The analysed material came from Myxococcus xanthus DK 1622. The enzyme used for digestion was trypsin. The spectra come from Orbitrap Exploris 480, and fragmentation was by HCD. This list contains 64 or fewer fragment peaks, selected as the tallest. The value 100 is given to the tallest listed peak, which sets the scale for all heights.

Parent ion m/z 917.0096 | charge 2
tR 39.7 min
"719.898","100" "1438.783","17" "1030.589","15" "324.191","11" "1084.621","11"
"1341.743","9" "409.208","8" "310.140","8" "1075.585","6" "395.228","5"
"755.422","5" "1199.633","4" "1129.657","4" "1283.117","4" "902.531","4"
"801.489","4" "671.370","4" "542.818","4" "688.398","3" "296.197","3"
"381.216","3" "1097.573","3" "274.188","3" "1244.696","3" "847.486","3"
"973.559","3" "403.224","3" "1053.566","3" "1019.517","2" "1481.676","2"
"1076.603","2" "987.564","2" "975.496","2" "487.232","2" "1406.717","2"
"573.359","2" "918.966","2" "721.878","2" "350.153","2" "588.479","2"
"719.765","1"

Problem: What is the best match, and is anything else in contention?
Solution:
- [-17.0265]-QVIAPPDVGATLSVVEVR 0.99

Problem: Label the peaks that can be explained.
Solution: 274.188 y2+ | 403.224 y3+ | 688.398 y6+ | 801.489 y7+ | 902.531 y8+ | 973.559 y9+ | 1030.589 y10+ | 1129.657 y11+ | 1244.696 y12+ | 1341.743 y13+ | 671.370 y13++ | 1438.783 y14+ | 719.898 y14++ | 755.422 y15++ | 324.191 b3+ | 395.228 b4+ | 296.197 a3+ | 310.140 int PPD | 409.208 int PPDV

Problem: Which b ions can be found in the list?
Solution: b3 and b4.

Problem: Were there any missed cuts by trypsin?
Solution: Missed cleavages: none.

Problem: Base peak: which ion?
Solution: The peak at m/z 719.898 is assigned to y14++, which represents the last 14 residues (PPDVGATLSVVEVR), charge 2+.

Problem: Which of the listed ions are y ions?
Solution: y2, y3, y6, y7, y8, y9, y10, y11, y12, y13, y14 and y15.